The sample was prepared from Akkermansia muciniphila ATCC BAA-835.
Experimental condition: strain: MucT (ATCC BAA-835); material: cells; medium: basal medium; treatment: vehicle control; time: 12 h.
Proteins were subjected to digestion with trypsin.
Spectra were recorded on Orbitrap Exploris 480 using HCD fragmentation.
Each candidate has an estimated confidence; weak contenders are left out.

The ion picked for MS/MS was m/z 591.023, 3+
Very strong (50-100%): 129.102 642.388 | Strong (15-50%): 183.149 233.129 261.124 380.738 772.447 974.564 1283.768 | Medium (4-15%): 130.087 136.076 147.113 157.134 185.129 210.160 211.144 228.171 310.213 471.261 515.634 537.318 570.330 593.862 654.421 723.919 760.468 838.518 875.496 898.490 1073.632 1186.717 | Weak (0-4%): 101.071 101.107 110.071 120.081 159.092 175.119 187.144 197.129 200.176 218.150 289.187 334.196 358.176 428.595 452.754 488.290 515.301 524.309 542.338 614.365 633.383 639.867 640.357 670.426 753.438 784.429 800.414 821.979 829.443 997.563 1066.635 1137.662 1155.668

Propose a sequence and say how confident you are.
KVPYPLVVDTRITAAK (confidence 0.99)

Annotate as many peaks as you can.
147.113 -> y1; 218.150 -> y2; 289.187 -> y3; 760.468 -> y7; 380.738 -> y7 2+; 875.496 -> y8; 974.564 -> y9; 1073.632 -> y10; 537.318 -> y10 2+; 1186.717 -> y11; 593.862 -> y11 2+; 1283.768 -> y12; 642.388 -> y12 2+; 723.919 -> y13 2+; 772.447 -> y14 2+; 515.301 -> y14 3+; 821.979 -> y15 2+; 228.171 -> b2; 488.290 -> b4; 129.102 -> y1-H2O; 130.087 -> y1-NH3; 633.383 -> y12-H2O 2+; 210.160 -> b2-H2O; 211.144 -> b2-NH3; 471.261 -> b4-NH3; 101.107 -> a1; 200.176 -> a2; 197.129 -> VP internal; 233.129 -> PY-CO internal; 261.124 -> PY internal; 310.213 -> PLV internal; 358.176 -> PYP internal; 524.309 -> PLVVD internal; 570.330 -> PYPLV internal; 136.076 -> Imm-Y; 515.634 -> y14 3+ 13C